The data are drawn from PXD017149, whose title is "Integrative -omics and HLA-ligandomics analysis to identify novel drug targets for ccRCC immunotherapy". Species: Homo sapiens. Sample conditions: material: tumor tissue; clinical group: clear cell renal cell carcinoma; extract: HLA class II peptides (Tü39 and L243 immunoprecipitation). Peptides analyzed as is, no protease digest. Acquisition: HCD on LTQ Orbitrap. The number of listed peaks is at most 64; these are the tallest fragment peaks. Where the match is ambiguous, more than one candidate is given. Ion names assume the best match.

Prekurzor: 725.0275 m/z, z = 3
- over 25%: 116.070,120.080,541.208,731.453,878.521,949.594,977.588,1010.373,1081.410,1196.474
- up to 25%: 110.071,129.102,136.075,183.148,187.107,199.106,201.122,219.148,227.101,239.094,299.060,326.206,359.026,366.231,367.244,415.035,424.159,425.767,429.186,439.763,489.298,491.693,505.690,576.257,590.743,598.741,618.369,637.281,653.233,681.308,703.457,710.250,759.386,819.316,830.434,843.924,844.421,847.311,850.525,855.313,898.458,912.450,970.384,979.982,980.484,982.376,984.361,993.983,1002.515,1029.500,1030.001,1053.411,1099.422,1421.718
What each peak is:
ion	m/z
y1 +P	116.070
y2 +A	187.107
y6	681.308
y9 +CDA	970.384
y10 +E	1099.422
y11 +P	1196.474
y11++	598.741
b3 +RPI	367.244
b6 +PPG	618.369
b7 +L	731.453
b7++	366.231
b8 +F	878.521
b8++	439.763
b9 +V	977.588
b9++	489.298
b13	1421.718
b16++ +AHG	843.924
b17++ +H	912.450
b18++ +Y	993.983
b19++ +A	1029.500
y10-H2O	1081.410
y10-H2O++	541.208
a7	703.457
a8	850.525
a9	949.594
PE-CO internal	199.106
PE internal	227.101
GHYA internal	429.186
PECDAH internal	653.233
imm H	110.071
imm F	120.080
imm Y	136.075
b16++ 13C	844.421
b19++ 13C	1030.001
Leading candidate: RPIPPGLFVPECDAHGHYAP
Certainty: 0.99
Modifications: none
Chemical formula: C100H145N27O26S
Calculated mass: 2172.0575 Da
Error: +1.5 ppm
Explained intensity: 77%
Backbone bonds with an ion: 13 of 19
Source protein: Nidogen-1 (NID1, P14543)
Taxon: Homo sapiens
Order taken from the database: R1-I3, P4-G6, C12-D13, H15-G16